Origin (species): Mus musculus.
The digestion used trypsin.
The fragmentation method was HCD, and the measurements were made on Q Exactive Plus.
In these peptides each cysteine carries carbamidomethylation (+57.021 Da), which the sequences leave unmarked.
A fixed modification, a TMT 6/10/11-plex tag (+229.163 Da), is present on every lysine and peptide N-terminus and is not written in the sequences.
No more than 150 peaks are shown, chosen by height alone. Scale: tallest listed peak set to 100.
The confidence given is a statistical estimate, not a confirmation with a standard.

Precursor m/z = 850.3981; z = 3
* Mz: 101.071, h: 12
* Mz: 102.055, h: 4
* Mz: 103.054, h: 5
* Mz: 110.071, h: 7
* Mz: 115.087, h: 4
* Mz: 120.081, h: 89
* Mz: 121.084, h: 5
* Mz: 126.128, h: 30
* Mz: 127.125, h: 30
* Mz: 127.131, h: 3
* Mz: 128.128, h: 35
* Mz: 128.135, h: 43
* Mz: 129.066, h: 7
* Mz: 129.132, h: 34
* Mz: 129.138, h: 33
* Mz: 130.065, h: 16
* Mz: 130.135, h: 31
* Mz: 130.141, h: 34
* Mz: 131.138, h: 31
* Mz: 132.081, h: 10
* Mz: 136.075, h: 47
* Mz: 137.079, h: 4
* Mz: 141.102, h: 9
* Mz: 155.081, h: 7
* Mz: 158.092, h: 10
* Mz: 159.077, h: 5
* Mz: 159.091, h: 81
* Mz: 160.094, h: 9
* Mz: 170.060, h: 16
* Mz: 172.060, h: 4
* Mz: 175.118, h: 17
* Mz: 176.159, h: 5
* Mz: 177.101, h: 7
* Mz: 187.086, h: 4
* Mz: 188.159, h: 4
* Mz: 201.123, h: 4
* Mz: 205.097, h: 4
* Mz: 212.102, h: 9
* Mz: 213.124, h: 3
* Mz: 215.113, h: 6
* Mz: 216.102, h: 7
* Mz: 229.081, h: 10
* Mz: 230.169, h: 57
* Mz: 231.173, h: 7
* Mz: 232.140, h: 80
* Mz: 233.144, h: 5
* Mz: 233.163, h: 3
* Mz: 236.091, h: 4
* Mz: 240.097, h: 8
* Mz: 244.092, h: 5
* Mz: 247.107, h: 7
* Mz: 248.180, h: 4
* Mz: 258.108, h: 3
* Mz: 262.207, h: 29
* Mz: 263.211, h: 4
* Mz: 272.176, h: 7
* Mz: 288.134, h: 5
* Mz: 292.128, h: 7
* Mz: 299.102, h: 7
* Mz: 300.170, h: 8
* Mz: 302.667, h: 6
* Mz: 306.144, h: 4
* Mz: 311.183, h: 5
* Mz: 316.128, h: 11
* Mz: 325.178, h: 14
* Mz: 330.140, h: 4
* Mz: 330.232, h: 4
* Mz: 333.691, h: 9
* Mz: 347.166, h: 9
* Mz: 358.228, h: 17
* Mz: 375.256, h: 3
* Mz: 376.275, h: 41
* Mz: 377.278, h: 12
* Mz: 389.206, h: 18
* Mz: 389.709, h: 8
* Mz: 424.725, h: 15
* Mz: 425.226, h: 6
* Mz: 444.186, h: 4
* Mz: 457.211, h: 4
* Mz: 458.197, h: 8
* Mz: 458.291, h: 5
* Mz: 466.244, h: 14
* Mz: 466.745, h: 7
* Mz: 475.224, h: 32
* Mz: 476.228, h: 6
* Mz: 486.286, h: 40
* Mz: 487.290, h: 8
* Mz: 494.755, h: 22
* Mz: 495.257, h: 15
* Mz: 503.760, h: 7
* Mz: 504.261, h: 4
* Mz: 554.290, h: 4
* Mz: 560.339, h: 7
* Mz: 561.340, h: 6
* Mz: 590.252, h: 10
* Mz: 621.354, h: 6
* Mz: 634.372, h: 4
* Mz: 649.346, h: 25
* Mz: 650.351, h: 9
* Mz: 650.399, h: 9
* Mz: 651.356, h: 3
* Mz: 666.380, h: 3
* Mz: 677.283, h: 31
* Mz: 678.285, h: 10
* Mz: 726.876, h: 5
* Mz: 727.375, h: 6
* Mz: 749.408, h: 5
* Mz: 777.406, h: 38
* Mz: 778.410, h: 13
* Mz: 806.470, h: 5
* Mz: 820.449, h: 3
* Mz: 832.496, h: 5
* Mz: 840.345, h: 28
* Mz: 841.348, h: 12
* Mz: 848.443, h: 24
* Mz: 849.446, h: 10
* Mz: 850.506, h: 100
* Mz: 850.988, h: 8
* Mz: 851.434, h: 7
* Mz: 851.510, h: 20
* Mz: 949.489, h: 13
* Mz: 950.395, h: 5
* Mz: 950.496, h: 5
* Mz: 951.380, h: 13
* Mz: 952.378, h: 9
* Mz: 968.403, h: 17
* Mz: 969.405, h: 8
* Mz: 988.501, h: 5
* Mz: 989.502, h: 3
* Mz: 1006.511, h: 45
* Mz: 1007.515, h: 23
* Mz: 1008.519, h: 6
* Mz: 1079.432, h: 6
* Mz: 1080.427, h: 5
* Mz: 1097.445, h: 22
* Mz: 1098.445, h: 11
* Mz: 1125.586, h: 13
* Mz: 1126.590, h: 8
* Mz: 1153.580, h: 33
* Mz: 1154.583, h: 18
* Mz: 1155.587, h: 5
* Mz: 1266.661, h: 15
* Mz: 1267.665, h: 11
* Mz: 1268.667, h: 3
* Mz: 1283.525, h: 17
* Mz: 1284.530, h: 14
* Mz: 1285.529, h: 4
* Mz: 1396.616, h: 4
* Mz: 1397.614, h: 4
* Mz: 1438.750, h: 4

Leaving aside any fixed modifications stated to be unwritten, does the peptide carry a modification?
No.

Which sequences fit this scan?
* QQYQATGFLWEQYSDQDGR - 0.99

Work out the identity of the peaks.
immonium Q (101.071), immonium E (102.055), immonium F (120.081), immonium F isotope (121.084), tag reporter (126.128), tag reporter (127.125), tag reporter (127.131), tag reporter (128.128), tag reporter (128.135), tag reporter (129.132), tag reporter (129.138), tag reporter (130.135), tag reporter (130.141), tag reporter (131.138), immonium Y (136.075), immonium Y isotope (137.079), y_1-NH3 (158.092), int TG (159.077), immonium W (159.091), immonium W isotope (160.094), y_1 (175.118), int GF-CO (177.101), int GF (205.097), y_2-NH3 (215.113), intact tag (230.169), intact tag isotope (231.173), y_2 (232.140), y_2 isotope (233.144), int EQ-H2O (240.097), int DQ (244.092), int EQ (258.108), int LW-CO (272.176), int WE-CO (288.134), int QY (292.128), int LW (300.170), int TGF (306.144), int WE (316.128), y_3-NH3 (330.140), a_1 (330.232), y_3 (347.166), b_1 (358.228), int WEQ (444.186), y_4-H2O (457.211), y_4-NH3 (458.197), a_2 (458.291), y_4 (475.224), y_4 isotope (476.228), b_2 (486.286), b_2 isotope (487.290), int GFLW (504.261), y_5 (590.252), a_3 (621.354), b_3 (649.346), b_3 isotope (650.351), b_3 2nd isotope (651.356), y_6 (677.283), y_6 isotope (678.285), a_4 (749.408), b_4 (777.406), b_4 isotope (778.410), a_5 (820.449), y_7 (840.345), y_7 isotope (841.348), b_5 (848.443), b_5 isotope (849.446), b_6 (949.489), y_8-H2O (950.395), b_6 isotope (950.496), y_8-NH3 (951.380), y_8-NH3 isotope (952.378), y_8 (968.403), y_8 isotope (969.405), b_7-H2O (988.501), b_7-H2O isotope (989.502), b_7 (1006.511), b_7 isotope (1007.515), b_7 2nd isotope (1008.519), y_9-H2O (1079.432), y_9-H2O isotope (1080.427), y_9 (1097.445), y_9 isotope (1098.445), a_8 (1125.586), a_8 isotope (1126.590), b_8 (1153.580), b_8 isotope (1154.583), b_8 2nd isotope (1155.587), b_9 (1266.661), b_9 isotope (1267.665), b_9 2nd isotope (1268.667), y_10 (1283.525), y_10 isotope (1284.530), y_10 2nd isotope (1285.529), y_11 (1396.616), y_11 isotope (1397.614)

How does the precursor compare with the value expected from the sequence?
That is an error of -3.8 ppm, since the calculated m/z is 850.4013.

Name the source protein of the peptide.
Mannosyl-oligosaccharide glucosidase (Mogs, Q80UM7), residues 794 to 812.